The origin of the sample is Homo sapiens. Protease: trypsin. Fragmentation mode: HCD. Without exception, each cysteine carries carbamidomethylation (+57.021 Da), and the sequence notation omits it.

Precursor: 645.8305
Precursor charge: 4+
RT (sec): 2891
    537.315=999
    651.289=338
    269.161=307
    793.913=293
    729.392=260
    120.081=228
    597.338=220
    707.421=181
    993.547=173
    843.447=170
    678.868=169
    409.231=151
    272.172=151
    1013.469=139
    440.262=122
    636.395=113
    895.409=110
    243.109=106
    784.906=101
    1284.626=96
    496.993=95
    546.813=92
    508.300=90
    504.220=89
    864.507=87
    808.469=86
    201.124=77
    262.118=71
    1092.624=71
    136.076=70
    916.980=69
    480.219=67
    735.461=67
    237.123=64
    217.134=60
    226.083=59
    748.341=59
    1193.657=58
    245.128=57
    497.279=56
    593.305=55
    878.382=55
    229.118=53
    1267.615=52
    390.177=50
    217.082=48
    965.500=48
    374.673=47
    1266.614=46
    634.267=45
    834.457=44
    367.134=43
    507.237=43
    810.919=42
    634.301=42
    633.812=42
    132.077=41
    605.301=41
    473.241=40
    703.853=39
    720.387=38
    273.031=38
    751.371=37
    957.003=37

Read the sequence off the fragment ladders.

Since the precursor at m/z 645.8305 has charge 4+, its neutral mass is 2579.293 Da.

y series | from C-terminus | start H2O + H+ (19.018):
y2 272.172: +253.154 = a gap, perhaps P + R
y3 409.231: +137.059 = H
y4 508.300: +99.069 = V
y5 636.395: +128.095 = K
y6 735.461: +99.066 = V
y7 864.507: +129.046 = E
y8 993.547: +129.040 = E
y9 1092.624: +99.077 = V
y10 1193.657: +101.033 = T
The gap from the last y ion to the whole peptide (MH+) is 1386.64, which corresponds to residues left unassigned

From a start of one proton (1.007), the b ions read from the N-terminal end:
b2 243.109: +242.102 = a gap, perhaps N + Q
b3 390.177: +147.068 = F
b4 504.220: +114.043 = N
b5 651.289: +147.069 = F
b6 748.341: +97.052 = P
b7 895.409: +147.068 = F

Joining the ladders at b 895.409 and y 1193.657: 492.24 = residues left unassigned

These singly charged ions give only part of the sequence: <gap 242.102>FNFPF<gap 492.24>TVEEVKVH<gap 253.154>.

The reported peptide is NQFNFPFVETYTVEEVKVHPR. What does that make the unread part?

NQ weighs 242.102, for the gap of 242.102.
VETY weighs 492.222, for the gap of 492.24.
PR weighs 253.154, for the gap of 253.154.
Calculated mass 2579.281 Da; observed 2579.293 Da.

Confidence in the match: 0.99
Labelled peaks:
  120.081 F immonium
  136.076 Y immonium
  201.124 internal-TV
  217.134 internal-FP-CO
  226.083 b2-NH3+
  229.118 internal-VE
  243.109 b2+
  245.128 internal-FP
  262.118 internal-FN
  272.172 y2+
  390.177 b3+
  409.231 y3+
  473.241 internal-PFVE
  497.279 y8++
  504.220 b4+
  508.300 y4+
  546.813 y9++
  597.338 y10++
  634.267 b5-NH3+
  636.395 y5+
  651.289 b5+
  678.868 y11++
  720.387 y12-H2O++
  729.392 y12++
  735.461 y6+
  748.341 b6+
  784.906 y13-H2O++
  793.913 y13++
  843.447 y14++
  864.507 y7+
  878.382 b7-NH3+
  895.409 b7+
  916.980 y15++
  957.003 y16-NH3++
  965.500 y16++
  993.547 y8+
  1092.624 y9+
  1193.657 y10+